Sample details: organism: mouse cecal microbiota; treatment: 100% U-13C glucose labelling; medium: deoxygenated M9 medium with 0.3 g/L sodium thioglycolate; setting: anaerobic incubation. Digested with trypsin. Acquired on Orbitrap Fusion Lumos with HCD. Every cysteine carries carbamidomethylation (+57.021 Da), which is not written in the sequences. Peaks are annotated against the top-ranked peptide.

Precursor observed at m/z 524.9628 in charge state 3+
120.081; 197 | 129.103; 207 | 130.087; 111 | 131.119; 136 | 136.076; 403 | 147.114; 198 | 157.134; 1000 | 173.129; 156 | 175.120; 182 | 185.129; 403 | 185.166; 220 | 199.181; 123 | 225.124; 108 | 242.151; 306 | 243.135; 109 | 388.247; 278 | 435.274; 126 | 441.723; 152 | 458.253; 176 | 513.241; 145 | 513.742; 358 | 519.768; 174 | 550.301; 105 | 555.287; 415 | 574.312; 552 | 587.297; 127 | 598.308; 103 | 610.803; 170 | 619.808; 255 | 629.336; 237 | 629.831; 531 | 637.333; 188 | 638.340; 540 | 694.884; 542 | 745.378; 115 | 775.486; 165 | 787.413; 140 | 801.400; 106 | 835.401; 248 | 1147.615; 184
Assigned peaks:
- 147.114: y1
- 775.486: y6
- 388.247: y6++
- 1147.615: y10
- 574.312: y10++
- 638.340: y11++
- 694.884: y12++
- 185.129: b2
- 129.103: y1-H2O
- 130.087: y1-NH3
- 629.336: y11-H2O++
- 629.831: y11-NH3++
- 157.134: a2
- 242.151: int. LQ
- 136.076: imm Y
Best match: ALLQADADYRPVLK 0.90
PTMs: none
Chemical formula: C71H117N19O21
Calculated mass: 1571.8671 Da
Share of listed intensity explained: 57%
Order not fixed by the main ion series: A1-L2, A5-D8, Y9-L13